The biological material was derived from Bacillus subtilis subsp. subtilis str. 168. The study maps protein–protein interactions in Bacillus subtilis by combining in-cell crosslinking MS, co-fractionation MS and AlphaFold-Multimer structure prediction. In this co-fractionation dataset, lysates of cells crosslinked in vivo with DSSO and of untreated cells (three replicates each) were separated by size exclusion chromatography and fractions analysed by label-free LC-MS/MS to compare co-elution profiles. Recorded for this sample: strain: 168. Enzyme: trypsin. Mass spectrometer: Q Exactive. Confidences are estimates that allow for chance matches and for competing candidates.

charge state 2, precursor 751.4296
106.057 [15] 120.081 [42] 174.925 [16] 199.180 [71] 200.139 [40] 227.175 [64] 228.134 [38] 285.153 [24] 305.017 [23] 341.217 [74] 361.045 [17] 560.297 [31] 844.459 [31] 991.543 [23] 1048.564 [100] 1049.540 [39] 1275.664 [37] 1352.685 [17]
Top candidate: LINIGFGNIISANR - 90%
Modified residues: none
Bond coverage: 5 of 13
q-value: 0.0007
Source protein: Extracellular matrix regulatory protein A (remA, Q7WY72)
Location: 5-18
Measured neutral mass: 1500.845 Da
Order taken from the database: G7-R14
Assigned peaks:
106.057 [15] [?] 120.081 [42] [imm(F)] 174.925 [16] [?] 199.180 [71] [a2] 200.139 [40] [IN-CO internal] 227.175 [64] [b2] 228.134 [38] [IN internal] 285.153 [24] [NIG internal] 305.017 [23] [?] 341.217 [74] [b3] 361.045 [17] [?] 560.297 [31] [?] 844.459 [31] [y8] 991.543 [23] [y9] 1048.564 [100] [y10] 1049.540 [39] [?] 1275.664 [37] [y12] 1352.685 [17] [?]